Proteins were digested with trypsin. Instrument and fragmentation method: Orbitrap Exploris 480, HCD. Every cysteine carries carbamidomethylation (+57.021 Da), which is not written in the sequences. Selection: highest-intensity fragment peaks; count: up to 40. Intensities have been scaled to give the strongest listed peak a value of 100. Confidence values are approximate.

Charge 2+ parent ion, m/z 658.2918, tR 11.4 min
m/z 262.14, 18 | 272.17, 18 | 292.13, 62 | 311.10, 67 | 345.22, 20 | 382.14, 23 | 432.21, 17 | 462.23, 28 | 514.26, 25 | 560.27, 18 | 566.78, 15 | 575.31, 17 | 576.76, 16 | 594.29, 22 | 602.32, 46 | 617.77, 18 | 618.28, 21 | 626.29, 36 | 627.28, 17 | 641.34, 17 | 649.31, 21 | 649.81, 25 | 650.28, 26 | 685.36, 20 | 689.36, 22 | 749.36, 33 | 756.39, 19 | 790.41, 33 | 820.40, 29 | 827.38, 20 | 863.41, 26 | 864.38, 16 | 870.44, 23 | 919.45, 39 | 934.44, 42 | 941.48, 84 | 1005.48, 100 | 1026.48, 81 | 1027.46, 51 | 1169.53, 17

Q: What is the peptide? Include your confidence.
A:
* YM[+15.9949]ANAM[+15.9949]GAEGIR - 99%

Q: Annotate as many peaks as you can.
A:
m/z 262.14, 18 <?> | 272.17, 18 <?> | 292.13, 62 <?> | 311.10, 67 <b2> | 345.22, 20 <y3> | 382.14, 23 <b3> | 432.21, 17 <?> | 462.23, 28 <?> | 514.26, 25 <?> | 560.27, 18 <?> | 566.78, 15 <?> | 575.31, 17 <?> | 576.76, 16 <y11^2> | 594.29, 22 <?> | 602.32, 46 <y6> | 617.77, 18 <?> | 618.28, 21 <?> | 626.29, 36 <prec-CH4SO^2> | 627.28, 17 <?> | 641.34, 17 <?> | 649.31, 21 <?> | 649.81, 25 <?> | 650.28, 26 <?> | 685.36, 20 <?> | 689.36, 22 <?> | 749.36, 33 <y7> | 756.39, 19 <?> | 790.41, 33 <?> | 820.40, 29 <y8> | 827.38, 20 <?> | 863.41, 26 <?> | 864.38, 16 <?> | 870.44, 23 <y9-CH4SO> | 919.45, 39 <?> | 934.44, 42 <y9> | 941.48, 84 <y10-CH4SO> | 1005.48, 100 <y10> | 1026.48, 81 <?> | 1027.46, 51 <?> | 1169.53, 17 <?>

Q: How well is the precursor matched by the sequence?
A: The theoretical m/z is 658.2921, which gives an error of -0.5 ppm.

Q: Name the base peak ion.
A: m/z 1005.48 is assigned as y10, that is, the last 10 residues (ANAMGAEGIR), charge 1+.

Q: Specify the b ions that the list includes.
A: b2 and b3.

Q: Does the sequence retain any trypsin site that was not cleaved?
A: It has none.